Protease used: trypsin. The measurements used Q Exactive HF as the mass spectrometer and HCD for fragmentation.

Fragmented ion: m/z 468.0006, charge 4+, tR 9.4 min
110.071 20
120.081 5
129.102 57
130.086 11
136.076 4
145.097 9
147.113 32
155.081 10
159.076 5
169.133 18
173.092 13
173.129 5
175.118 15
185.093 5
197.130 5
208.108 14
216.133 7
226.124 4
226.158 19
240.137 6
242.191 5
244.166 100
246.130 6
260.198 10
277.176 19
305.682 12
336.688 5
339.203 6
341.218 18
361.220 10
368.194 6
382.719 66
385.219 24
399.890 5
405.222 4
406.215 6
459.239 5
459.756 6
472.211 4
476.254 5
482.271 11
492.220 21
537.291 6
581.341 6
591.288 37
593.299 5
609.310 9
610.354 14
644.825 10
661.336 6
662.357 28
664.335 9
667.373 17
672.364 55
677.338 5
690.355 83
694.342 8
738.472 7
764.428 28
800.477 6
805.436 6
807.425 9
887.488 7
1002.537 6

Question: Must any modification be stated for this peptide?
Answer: Negative.

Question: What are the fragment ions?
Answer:
* 120.081 = b2-H2O^2
* 175.118 = y1
* 240.137 = b2-NH3
* 336.688 = y6^2
* 361.220 = y3
* 368.194 = b3-NH3
* 385.219 = b3
* 476.254 = y4
* 482.271 = b4
* 537.291 = y10^2
* 581.341 = b5
* 609.310 = y12^2
* 644.825 = y13^2
* 672.364 = y6
* 800.477 = y7
* 887.488 = y8
* 1002.537 = y9

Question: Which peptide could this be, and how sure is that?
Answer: KQQPVAGSADSKPVDVSR
ID confidence: 99%

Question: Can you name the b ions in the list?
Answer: b3, b4 and b5.

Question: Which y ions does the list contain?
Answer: y1, y3, y4, y6, y7, y8, y9, y10, y12 and y13.